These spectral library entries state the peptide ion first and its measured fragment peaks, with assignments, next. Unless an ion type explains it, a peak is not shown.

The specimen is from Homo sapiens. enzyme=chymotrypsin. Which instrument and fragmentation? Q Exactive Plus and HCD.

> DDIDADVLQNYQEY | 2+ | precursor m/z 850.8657
293.112 ... 100% y2-H2O
136.075 ... 87% Y immonium
182.081 ... 78% y1
645.236 ... 56% b6
421.171 ... 49% y3-H2O
406.171 ... 43% internal QNY
231.061 ... 40% b2
744.302 ... 39% b7
344.146 ... 38% b3
258.108 ... 35% internal QE
356.193 ... 34% internal LQN
459.171 ... 33% b4
292.129 ... 33% internal YQ
302.097 ... 28% internal DAD
101.071 ... 28% Q immonium
229.118 ... 28% internal DI
530.207 ... 27% b5
242.149 ... 24% internal LQ
185.164 ... 23% internal VL-CO
401.166 ... 23% internal DADV
213.159 ... 21% internal VL
415.179 ... 20% internal DIDA
201.123 ... 18% internal DI-CO
535.212 ... 17% internal NYQE
627.223 ... 17% b6-H2O
278.113 ... 17% internal NY
439.180 ... 17% y3
519.255 ... 16% internal LQNY
250.118 ... 16% internal NY-CO
716.306 ... 14% a7
857.387 ... 14% b8
726.294 ... 13% b7-H2O
316.151 ... 12% a3
243.109 ... 12% internal QN
311.123 ... 11% y2
203.066 ... 11% a2
ID confidence: confident, 99%

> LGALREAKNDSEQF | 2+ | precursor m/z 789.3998
706.859 ... 100% b13 2+
780.887 ... 93% p-NH3 2+
1284.655 ... 74% b12
276.134 ... 68% y2-H2O
277.117 ... 67% y2-NH3
1068.581 ... 59% b10
294.144 ... 53% y2
711.414 ... 52% b7
839.508 ... 51% b8
698.349 ... 46% b13-NH3 2+
780.394 ... 46% p-H2O 2+
642.830 ... 40% b12 2+
697.853 ... 27% b13-H2O 2+
242.149 ... 26% b3
534.793 ... 25% b10 2+
171.112 ... 24% b2
633.825 ... 24% b12-H2O 2+
511.335 ... 23% b5
166.086 ... 21% y1
217.081 ... 20% internal SE
640.379 ... 20% b6
240.097 ... 20% internal EQ-H2O
953.556 ... 20% b9
1155.609 ... 19% b11
101.071 ... 18% Q immonium
578.313 ... 16% b11 2+
258.108 ... 16% internal EQ
230.077 ... 16% internal ND
1256.657 ... 15% a12
732.860 ... 14% y13 2+
120.081 ... 14% F immonium
345.141 ... 13% internal SEQ
102.055 ... 13% E immonium
867.380 ... 12% y7
1137.607 ... 10% b11-H2O
1138.591 ... 10% b11-NH3
510.216 ... 9% y4
ID confidence: confident, 99%

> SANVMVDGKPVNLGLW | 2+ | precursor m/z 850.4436
273.119 ... 100% b3
372.187 ... 71% b4
205.097 ... 63% y1
344.192 ... 46% a4
186.123 ... 32% internal GK
1098.589 ... 32% y10
503.227 ... 31% b5
798.450 ... 27% y7
318.180 ... 26% y2
159.076 ... 26% b2
1197.661 ... 26% y11
1328.701 ... 25% y12
159.091 ... 19% W immonium
983.567 ... 18% y9
214.118 ... 16% internal NV
486.199 ... 16% b5-NH3
285.155 ... 15% internal ANV
602.295 ... 15% b6
311.171 ... 15% internal PVN
594.363 ... 14% internal PVNLGL
131.081 ... 12% a2
781.419 ... 12% y7-NH3
424.254 ... 12% internal PVNL
481.276 ... 10% internal PVNLG
228.134 ... 10% internal NL
585.268 ... 10% b6-NH3
485.216 ... 9% b5-H2O
354.176 ... 9% b4-H2O
398.241 ... 8% internal NLGL
245.124 ... 8% a3
231.116 ... 8% internal VM
ID confidence: confident, 99%

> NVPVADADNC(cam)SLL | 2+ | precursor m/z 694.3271
186.123 ... 100% a2
214.118 ... 46% b2
383.192 ... 22% internal PVAD
245.186 ... 17% y2
569.255 ... 17% internal PVADAD
132.102 ... 12% y1
268.164 ... 9% internal PVA
454.228 ... 8% internal PVADA
311.171 ... 6% b3
133.043 ... 5% C(cam) immonium
1125.456 ... 4% b11-H2O
1174.537 ... 4% y11
1143.471 ... 4% b11
481.277 ... 3% b5
410.238 ... 3% b4
782.364 ... 2% b8
667.336 ... 2% b7
ID confidence: confident, 99%